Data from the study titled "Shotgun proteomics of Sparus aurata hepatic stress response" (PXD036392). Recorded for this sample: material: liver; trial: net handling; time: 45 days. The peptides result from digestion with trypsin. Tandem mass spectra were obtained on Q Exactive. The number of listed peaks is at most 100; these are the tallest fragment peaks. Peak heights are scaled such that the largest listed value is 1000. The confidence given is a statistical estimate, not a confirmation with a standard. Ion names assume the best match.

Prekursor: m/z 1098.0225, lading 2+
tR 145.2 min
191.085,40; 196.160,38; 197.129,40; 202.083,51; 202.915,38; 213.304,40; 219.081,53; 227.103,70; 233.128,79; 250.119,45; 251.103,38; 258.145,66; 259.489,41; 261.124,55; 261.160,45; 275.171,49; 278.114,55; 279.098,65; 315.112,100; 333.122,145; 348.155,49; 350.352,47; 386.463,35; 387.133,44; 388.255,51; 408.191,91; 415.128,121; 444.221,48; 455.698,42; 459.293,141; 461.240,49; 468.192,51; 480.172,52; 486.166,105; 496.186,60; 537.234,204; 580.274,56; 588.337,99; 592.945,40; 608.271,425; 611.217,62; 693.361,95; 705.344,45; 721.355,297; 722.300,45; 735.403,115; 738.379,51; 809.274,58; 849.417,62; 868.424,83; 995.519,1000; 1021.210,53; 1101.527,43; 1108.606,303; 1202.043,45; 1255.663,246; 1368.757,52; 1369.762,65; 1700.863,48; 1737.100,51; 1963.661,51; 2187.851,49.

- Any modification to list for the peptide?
  The answer is no.

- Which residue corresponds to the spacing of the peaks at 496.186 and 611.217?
  The match is aspartate (D): gap 115.031, residue mass 115.027.

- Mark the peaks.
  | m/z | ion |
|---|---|
| 191.085 | a2 |
| 202.083 | internal-SN |
| 219.081 | b2 |
| 233.128 | internal-PY-28 |
| 250.119 | internal-NY-28 |
| 251.103 | internal-YD-28 |
| 258.145 | y2-17 |
| 261.124 | internal-PY |
| 261.160 | internal-LF |
| 275.171 | y2 |
| 278.114 | internal-NY |
| 279.098 | internal-YD |
| 315.112 | b3-18 |
| 333.122 | b3 |
| 348.155 | internal-FEA |
| 388.255 | y3 |
| 408.191 | internal-PYF |
| 459.293 | y4 |
| 461.240 | internal-FEAI |
| 468.192 | a4 |
| 480.172 | internal-SNYD |
| 496.186 | b4 |
| 537.234 | internal-PYFE |
| 588.337 | y5 |
| 608.271 | internal-PYFEA |
| 611.217 | b5 |
| 721.355 | internal-PYFEAI |
| 735.403 | y6 |
| 809.274 | b7-18 |
| 995.519 | y8 |
| 1108.606 | y9 |
| 1255.663 | y10 |
| 1368.757 | y11 |
| 1369.762 | y11 iso1 |

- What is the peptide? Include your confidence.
  MSNYDTDLFIPYFEAIQK
Assignment confidence: secure
Alternative assignments: none